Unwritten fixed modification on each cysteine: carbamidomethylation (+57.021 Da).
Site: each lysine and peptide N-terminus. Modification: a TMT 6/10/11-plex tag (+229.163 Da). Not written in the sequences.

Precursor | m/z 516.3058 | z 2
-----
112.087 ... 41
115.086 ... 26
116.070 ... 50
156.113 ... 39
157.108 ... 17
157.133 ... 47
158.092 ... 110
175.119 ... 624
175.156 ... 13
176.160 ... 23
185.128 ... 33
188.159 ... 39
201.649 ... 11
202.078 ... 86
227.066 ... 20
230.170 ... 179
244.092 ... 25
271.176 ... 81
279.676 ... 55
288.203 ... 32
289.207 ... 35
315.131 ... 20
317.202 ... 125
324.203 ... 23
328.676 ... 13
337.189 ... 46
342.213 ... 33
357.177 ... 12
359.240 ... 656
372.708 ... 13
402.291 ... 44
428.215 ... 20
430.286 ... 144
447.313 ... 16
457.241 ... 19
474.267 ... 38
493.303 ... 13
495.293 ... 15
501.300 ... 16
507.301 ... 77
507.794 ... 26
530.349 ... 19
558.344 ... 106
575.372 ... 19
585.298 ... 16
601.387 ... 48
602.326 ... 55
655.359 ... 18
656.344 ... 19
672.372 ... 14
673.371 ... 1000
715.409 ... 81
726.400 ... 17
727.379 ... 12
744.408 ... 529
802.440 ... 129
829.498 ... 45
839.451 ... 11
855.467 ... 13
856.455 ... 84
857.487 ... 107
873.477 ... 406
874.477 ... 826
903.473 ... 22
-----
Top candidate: SIQDAIR, probability 99%
Chemical formula: C41[13C]4H79N12[15N]O14 | Calculated mass: 1030.5974 Da | Share of listed intensity explained: 68% | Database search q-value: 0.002 | Protein: Band 7 family protein (AOB46_13945, A0A0N0IVG0) | Observed mass: 1030.597 Da | Order not fixed by the main ion series: none
Ions assigned: 175.12 = y(1), 288.20 = y(2), 359.24 = y(3), 474.27 = y(4), 602.33 = y(5), 715.41 = y(6), 317.20 = b(1), 430.29 = b(2), 558.34 = b(3), 673.37 = b(4), 744.41 = b(5), 857.49 = b(6), 157.11 = y(1)-H2O, 158.09 = y(1)-NH3, 271.18 = y(2)-NH3, 342.21 = y(3)-NH3, 457.24 = y(4)-NH3, 585.30 = y(5)-NH3, 655.36 = b(4)-H2O, 656.34 = b(4)-NH3, 726.40 = b(5)-H2O, 727.38 = b(5)-NH3, 289.21 = a(1), 402.29 = a(2), 530.35 = a(3), 829.50 = a(6), 507.30 = parent-H2O 2+, 507.79 = parent-NH3 2+, 157.13 = AI-CO internal, 185.13 = AI internal, 244.09 = QD internal, 315.13 = QDA internal, 357.18 = IQD internal, 428.22 = IQDA internal, 112.09 = Imm-R-NH3, 230.17 = tag ion

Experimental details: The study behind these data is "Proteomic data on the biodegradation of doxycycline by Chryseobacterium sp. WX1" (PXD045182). Species sampled: Chryseobacterium sp. P567. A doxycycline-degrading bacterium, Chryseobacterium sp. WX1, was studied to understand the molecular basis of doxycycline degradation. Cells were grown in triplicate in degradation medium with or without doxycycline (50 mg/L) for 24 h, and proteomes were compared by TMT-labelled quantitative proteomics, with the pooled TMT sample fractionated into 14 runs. Recorded for this sample: strain: WX1; material: cells; time: 24 h; medium: doxycycline degradation medium. For digestion, trypsin was used. MS/MS on Orbitrap Exploris 480, fragmentation by HCD.